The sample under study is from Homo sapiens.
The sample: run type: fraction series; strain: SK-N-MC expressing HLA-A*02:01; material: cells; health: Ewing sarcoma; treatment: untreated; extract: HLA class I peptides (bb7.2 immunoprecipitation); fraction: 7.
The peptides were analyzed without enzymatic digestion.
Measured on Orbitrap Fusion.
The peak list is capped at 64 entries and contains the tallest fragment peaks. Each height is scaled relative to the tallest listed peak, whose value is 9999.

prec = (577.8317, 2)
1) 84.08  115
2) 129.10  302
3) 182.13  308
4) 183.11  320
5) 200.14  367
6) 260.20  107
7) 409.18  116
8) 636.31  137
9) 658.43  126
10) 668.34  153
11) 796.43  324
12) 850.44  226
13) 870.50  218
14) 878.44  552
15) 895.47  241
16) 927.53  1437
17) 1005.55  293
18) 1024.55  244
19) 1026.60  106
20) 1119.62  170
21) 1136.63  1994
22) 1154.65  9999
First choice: QVGPDRLEKL
Confidence: secure
Modifications: none
Intensity explained: 77%
Backbone bonds with an ion: 5 of 9
Protein's organism: Homo sapiens
Observed mass: 1153.649 Da
Order not fixed by the main ion series: P4-D5, R6-E8, K9-L10
Marked peaks: p at 1154.65 | y_8 at 927.53 | b_8-NH3 at 878.44 | a_2 at 200.14 | b_9-H2O at 1005.55 | b_8 at 895.47 | y_7 at 870.50 | b_6-NH3 at 636.31 | y_5 at 658.43 | imm(K-NH3) at 84.08 | y_2 at 260.20 | y_9 at 1026.60